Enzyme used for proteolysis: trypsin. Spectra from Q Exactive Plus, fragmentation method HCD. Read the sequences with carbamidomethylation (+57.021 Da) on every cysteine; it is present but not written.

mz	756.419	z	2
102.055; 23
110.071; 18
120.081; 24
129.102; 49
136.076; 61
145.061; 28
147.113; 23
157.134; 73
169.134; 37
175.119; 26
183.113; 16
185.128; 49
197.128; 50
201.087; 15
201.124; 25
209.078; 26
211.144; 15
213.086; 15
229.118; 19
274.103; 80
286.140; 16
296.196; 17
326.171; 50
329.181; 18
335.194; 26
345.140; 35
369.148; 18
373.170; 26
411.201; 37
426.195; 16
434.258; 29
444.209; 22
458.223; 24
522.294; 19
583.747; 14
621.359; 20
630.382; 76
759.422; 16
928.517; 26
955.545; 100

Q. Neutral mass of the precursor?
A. Taking the proton mass 1.00728 off the m/z and then multiplying by 2 gives 1510.823 Da.

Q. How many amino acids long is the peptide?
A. The peptide has 15 residues.

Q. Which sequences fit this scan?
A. AISGEVPVEPVVSTK, 99%

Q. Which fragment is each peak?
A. [(102.06, "immonium E"), (129.10, "y1-H2O"), (147.11, "y1"), (157.13, "a2"), (185.13, "b2"), (274.10, "int(SGE)"), (286.14, "int(GEV)"), (296.20, "int(VPV)"), (326.17, "int(EVP)"), (329.18, "b4"), (335.19, "y3"), (373.17, "int(SGEV)"), (434.26, "y4"), (458.22, "b5"), (522.29, "int(PVEPV)"), (621.36, "int(PVEPVV)"), (630.38, "y6"), (759.42, "y7"), (955.55, "y9")]

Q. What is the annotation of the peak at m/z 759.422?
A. m/z 759.422 represents y7, namely the last 7 residues (EPVVSTK), charge 1+.

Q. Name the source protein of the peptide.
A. Pre-mRNA-processing factor 19 homolog 2 (PRP19B, O22785), residues 4 to 18 (not unique: other genes encoding it, 2).

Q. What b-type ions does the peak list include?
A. b2, b4 and b5.